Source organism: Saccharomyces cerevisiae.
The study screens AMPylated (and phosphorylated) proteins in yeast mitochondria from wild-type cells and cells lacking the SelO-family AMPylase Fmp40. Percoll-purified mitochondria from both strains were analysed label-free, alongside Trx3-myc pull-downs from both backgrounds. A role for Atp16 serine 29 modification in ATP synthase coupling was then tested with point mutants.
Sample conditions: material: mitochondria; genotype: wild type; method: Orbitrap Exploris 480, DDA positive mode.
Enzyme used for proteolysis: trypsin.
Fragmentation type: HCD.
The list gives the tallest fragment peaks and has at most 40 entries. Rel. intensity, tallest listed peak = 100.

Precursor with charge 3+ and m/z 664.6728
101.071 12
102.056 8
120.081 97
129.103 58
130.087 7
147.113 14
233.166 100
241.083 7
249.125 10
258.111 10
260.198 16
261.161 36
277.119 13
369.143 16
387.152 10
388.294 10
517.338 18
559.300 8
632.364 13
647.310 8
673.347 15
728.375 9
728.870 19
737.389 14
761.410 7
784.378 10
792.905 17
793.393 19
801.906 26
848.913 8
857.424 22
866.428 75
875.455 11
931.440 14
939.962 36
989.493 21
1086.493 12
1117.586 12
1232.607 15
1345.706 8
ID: LFEEQLDKNNEDEKLK (confident)
Molecular formula: C86H138N22O32; Precursor error: +5.9 ppm; Explained intensity: 93%; Backbone bonds with an ion: 15 of 15; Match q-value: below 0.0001; Protein match: Mitochondrial import receptor subunit TOM70 (TOM70, P07213); Taxon: Saccharomyces cerevisiae
Assigned peaks:
- 147.113: y1
- 260.198: y2
- 388.294: y3
- 517.338: y4
- 632.364: y5
- 761.410: y6
- 875.455: y7
- 989.493: y8
- 1117.586: y9
- 559.300: y9 2+
- 1232.607: y10
- 1345.706: y11
- 673.347: y11 2+
- 737.389: y12 2+
- 801.906: y13 2+
- 866.428: y14 2+
- 939.962: y15 2+
- 261.161: b2
- 647.310: b5
- 129.103: y1-H2O
- 130.087: y1-NH3
- 728.375: y12-H2O 2+
- 728.870: y12-NH3 2+
- 792.905: y13-H2O 2+
- 793.393: y13-NH3 2+
- 931.440: y15-NH3 2+
- 233.166: a2
- 249.125: internal FE-CO
- 258.111: internal EQ
- 277.119: internal FE
- 369.143: internal EEQ-H2O
- 387.152: internal EEQ
- 101.071: Q immonium
- 102.056: E immonium
- 120.081: F immonium